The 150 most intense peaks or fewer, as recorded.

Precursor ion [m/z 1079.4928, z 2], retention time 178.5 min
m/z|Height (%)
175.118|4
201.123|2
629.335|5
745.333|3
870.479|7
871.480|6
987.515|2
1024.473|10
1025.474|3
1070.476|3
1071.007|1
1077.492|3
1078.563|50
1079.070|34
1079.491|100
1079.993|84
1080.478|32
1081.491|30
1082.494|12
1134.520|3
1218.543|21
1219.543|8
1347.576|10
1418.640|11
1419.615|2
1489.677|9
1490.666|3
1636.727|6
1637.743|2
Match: SIASYFAAEHGPSVC[+57.0215]GMAFR
Estimated confidence: 0.90
Molecular formula: C95H140N26O28S2; Calculated monoisotopic mass: 2156.9772 Da; Mass error: -2.8 ppm; Bonds covered: 9 of 19; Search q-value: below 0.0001; Protein's organism: Pseudomonas putida; Residues whose order the peaks leave open: S1-I2, A3-Y5, P12-F19
Fragment assignments:
* 175.118 = y1
* 201.123 = b2
* 745.333 = y14²⁺
* 1024.473 = y9
* 1025.474 = y9 M+1
* 1070.476 = p-H2O²⁺
* 1077.492 = b10
* 1079.491 = p²⁺
* 1079.993 = p²⁺ M+1
* 1134.520 = b11
* 1218.543 = y11
* 1219.543 = y11 M+1
* 1347.576 = y12
* 1418.640 = y13
* 1489.677 = y14
* 1636.727 = y15
* 1637.743 = y15 M+1

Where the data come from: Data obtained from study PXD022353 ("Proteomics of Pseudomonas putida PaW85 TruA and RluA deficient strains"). The biological material was derived from Pseudomonas putida KT2440. The sample: strain: PaW85 (KT2440 isogenic); material: whole cells; genotype: truA deletion; medium: M9 glucose + casamino acids; time: mid-log phase. Proteins were cut into peptides with trypsin. The experiment used LTQ Orbitrap XL as its mass spectrometer.